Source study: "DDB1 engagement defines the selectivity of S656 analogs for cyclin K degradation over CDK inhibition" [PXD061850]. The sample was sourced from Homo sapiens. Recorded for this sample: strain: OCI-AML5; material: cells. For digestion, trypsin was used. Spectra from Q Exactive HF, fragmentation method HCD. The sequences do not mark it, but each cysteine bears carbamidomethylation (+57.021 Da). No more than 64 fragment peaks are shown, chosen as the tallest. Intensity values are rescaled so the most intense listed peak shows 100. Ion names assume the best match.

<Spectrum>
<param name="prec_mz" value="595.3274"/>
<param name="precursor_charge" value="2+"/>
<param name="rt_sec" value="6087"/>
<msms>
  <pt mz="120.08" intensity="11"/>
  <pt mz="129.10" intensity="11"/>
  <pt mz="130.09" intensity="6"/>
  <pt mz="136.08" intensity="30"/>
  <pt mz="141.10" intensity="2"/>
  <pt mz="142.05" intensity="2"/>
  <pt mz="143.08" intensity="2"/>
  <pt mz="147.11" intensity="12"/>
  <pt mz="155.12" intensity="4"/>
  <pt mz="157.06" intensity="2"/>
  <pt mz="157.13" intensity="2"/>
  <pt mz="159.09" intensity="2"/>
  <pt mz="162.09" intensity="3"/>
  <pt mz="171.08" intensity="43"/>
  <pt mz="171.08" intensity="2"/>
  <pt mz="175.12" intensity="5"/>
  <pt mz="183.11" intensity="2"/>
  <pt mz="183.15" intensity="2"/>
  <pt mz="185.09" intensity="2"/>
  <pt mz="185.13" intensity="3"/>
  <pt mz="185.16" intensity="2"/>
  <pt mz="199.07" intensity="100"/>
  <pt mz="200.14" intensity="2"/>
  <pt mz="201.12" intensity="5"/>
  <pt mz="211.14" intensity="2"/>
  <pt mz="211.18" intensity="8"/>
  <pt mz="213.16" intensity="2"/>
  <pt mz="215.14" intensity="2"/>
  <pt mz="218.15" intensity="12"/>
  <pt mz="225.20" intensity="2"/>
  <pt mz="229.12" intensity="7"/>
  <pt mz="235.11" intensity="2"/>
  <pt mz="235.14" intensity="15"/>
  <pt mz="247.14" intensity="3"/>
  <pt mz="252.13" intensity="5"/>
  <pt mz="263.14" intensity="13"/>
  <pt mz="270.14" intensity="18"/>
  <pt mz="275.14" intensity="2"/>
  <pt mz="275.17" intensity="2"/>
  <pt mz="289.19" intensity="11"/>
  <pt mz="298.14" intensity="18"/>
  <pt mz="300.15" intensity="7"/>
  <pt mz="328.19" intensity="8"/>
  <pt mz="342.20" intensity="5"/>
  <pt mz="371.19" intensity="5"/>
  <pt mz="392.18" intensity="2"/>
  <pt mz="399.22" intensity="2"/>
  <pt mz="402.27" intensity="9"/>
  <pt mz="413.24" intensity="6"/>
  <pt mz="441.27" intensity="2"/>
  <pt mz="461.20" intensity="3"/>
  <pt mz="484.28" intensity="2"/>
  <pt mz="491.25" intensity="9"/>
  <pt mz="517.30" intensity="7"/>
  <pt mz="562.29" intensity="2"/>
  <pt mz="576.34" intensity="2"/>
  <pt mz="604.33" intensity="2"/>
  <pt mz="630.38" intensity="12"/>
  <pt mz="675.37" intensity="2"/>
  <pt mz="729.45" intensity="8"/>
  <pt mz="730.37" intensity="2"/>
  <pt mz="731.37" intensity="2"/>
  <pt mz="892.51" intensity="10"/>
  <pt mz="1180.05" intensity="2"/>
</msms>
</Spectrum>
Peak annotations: y1+ +K 147.11 | y2+ +A 218.15 | y3+ +A 289.19 | y4+ +L 402.27 | y5+ +D 517.30 | y6+ +L 630.38 | y7+ +V 729.45 | y8+ +Y 892.51 | b1+ +(+26)-D 142.05 | b2+ +G 199.07 | b3+ +V 298.14 | b4+ +Y 461.20 | y1-H2O+ 129.10 | y1-NH3+ 130.09 | y2-H2O+ 200.14 | y2-NH3+ 201.12 | a2+ 171.08 | a3+ 270.14 | AA internal 143.08 | LA-CO internal 157.13 | LA internal 185.13 | VL-CO internal 185.16 | VL internal 213.16 | LD internal 229.12 | VY-CO internal 235.14 | VY internal 263.14 | DLA internal 300.15 | VLD internal 328.19 | LDL internal 342.20 | DLAA internal 371.19 | LDLA internal 413.24 | VLDL internal 441.27 | YVLD internal 491.25 | immonium Y 136.08
Hits:
  (+26)-DGVYVLDLAAK: good
PTMs: an acetaldehyde adduct on the N-terminus; Monoisotopic mass: 1188.6390 Da; Mass error: +1.0 ppm; Share of listed intensity explained: 83%; Bonds covered: 10 of 10; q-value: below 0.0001; Residues the ladder does not order: none